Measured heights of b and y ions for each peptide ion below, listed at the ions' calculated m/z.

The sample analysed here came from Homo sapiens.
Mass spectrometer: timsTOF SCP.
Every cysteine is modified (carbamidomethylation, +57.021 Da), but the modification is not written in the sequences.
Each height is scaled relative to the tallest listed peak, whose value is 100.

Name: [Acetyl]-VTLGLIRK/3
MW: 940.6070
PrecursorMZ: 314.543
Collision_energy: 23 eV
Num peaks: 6
243.134 68 b2
303.214 81 y2
356.218 74 b3
413.239 55 b4
416.298 100 y3
529.382 67 y4

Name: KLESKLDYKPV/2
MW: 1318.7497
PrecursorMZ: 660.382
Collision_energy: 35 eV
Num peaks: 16
215.139 48 y2
343.234 42 y3
371.229 48 b3
458.261 61 b4
506.297 52 y4
586.356 51 b5
621.324 100 y5
699.440 85 b6
734.408 15 y6
814.467 72 b7
862.503 46 y7
949.535 67 y8
977.530 46 b8
1078.578 33 y9
1105.625 50 b9
1191.662 35 y10

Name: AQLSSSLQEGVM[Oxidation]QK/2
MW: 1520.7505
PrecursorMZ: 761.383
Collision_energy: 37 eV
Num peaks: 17
200.103 83 b2
275.171 65 y2
313.187 66 b3
400.219 61 b4
422.207 43 y3
521.275 88 y4
574.283 80 b6
578.297 65 y5
707.339 43 y6
815.426 42 b8
835.398 46 y7
944.468 61 b9
948.482 100 y8
1001.490 77 b10
1035.514 50 y9
1122.546 57 y10
1209.578 43 y11

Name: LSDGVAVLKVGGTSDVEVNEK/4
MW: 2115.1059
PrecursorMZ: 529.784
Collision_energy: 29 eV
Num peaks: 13
359.193 100 y6++
373.172 69 b4
442.266 35 b9++
472.240 78 b5
489.267 68 y4
543.277 59 b6
617.302 62 y12++
618.309 74 y5
642.346 30 b7
681.349 53 y13++
700.375 91 b15++
717.378 77 y6
985.508 48 b20++

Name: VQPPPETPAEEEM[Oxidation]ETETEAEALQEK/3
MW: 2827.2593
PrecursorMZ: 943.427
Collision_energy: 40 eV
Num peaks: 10
519.293 73 b5
648.335 100 b6
717.378 90 y6
749.383 74 b7
788.415 67 y7
917.457 93 y8
917.473 70 b9
1018.505 99 y9
1301.073 98 y23++
1524.673 44 y13

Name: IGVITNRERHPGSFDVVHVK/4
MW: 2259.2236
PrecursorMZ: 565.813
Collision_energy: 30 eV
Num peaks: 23
246.181 59 y2
270.181 53 b3
348.706 53 y6++
383.240 98 y3
482.309 62 y4
494.267 100 y9++
520.304 62 b9++
542.793 60 y10++
581.377 75 y5
588.833 56 b10++
611.322 53 y11++
665.871 35 b12++
696.404 47 y6
831.945 33 y14++
840.434 31 b15++
843.472 32 y7
883.500 36 b8
889.968 68 b16++
930.504 13 y8
939.490 32 y16++
939.503 36 b17++
987.526 53 y9
1084.579 55 y10

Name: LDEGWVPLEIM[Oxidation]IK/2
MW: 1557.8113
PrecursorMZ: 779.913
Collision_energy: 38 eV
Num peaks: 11
229.118 100 b2
358.161 41 b3
407.232 42 y3
415.182 51 b4
520.316 78 y4
601.262 20 b5
649.359 65 y5
700.330 31 b6
762.443 31 y6
859.496 60 y7
958.564 26 y8

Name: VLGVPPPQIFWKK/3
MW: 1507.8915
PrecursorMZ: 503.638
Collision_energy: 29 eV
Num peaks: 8
270.181 91 b3
369.250 76 b4
522.305 18 y8++
570.832 100 y9++
608.355 88 y4
788.466 71 b8
946.551 61 y7
1043.604 94 y8

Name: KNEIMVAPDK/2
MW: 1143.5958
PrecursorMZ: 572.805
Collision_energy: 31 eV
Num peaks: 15
243.145 24 b2
262.140 38 y2
359.193 100 y3
372.188 28 b3
430.230 75 y4
485.272 23 b4
529.298 55 y5
616.312 25 b5
660.339 32 y6
715.381 19 b6
773.423 23 y7
786.418 24 b7
902.465 15 y8
998.498 12 b9
1016.508 20 y9